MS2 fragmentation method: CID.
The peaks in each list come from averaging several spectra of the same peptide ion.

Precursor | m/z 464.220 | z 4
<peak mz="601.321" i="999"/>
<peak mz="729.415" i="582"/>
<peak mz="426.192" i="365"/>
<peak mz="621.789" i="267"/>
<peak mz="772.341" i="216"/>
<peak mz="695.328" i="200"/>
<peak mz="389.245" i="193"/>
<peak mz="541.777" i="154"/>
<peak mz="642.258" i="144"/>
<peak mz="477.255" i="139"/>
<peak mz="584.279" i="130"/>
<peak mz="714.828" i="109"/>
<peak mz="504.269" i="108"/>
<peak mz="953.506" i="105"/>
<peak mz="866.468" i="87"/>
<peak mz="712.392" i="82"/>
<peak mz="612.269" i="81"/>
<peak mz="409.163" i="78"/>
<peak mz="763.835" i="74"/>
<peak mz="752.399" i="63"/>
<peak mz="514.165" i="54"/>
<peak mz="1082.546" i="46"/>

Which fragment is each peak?
389.245 y3 +TIR
504.269 y4 +D
601.321 y5 +P
729.415 y6 +K
866.468 y7 +H
953.506 y8 +S
477.255 y8^2+
1082.546 y9 +E
541.777 y9^2+
621.789 y10^2+ +C(cam)
714.828 y11^2+ +W
772.341 y12^2+ +D
426.192 b4
612.269 b5 +W
712.392 y6-NH3
409.163 b4-NH3
584.279 a5
514.165 int C(cam)ESH

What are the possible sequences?
PNVDWC(cam)ESHKPDTIR
Posterior probability: 0.99

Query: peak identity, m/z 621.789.
The peak at m/z 621.789 is assigned to y10^2+, which represents the last 10 residues (CESHKPDTIR), charge 2+.

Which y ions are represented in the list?
y3, y4, y5, y6, y7, y8, y9, y10, y11 and y12.